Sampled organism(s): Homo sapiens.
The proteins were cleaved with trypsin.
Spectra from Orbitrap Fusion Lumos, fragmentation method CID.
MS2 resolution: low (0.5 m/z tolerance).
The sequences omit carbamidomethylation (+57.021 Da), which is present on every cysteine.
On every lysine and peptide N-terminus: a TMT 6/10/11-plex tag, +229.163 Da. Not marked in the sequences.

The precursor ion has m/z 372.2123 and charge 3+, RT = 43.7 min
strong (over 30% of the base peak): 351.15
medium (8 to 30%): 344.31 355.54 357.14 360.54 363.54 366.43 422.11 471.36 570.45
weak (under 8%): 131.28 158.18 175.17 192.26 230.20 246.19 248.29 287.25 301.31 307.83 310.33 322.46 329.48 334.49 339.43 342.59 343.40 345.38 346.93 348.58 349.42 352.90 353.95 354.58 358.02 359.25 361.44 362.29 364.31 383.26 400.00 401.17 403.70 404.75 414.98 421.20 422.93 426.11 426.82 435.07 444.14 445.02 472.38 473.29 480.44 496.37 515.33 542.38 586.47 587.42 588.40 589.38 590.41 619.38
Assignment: ELM(+15.99)LHAR
Est. probability: 90%
Next best: nothing close
Mods: oxidation on M3; Calculated monoisotopic mass: 1113.6168 Da; Cleavages seen: 4 of 6; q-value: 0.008; From protein: All-trans retinoic acid-induced differentiation factor (ATRAID, Q6UW56); Protein positions: 57-63; Precursor neutral mass: 1113.615 Da; Residues whose order the peaks leave open: E1-M3
Interpreted peaks: y1 = 175.17, y2 = 246.19, precursor-H2O+++ = 366.43, y3 = 383.26, y4 = 496.37, b3 = 619.38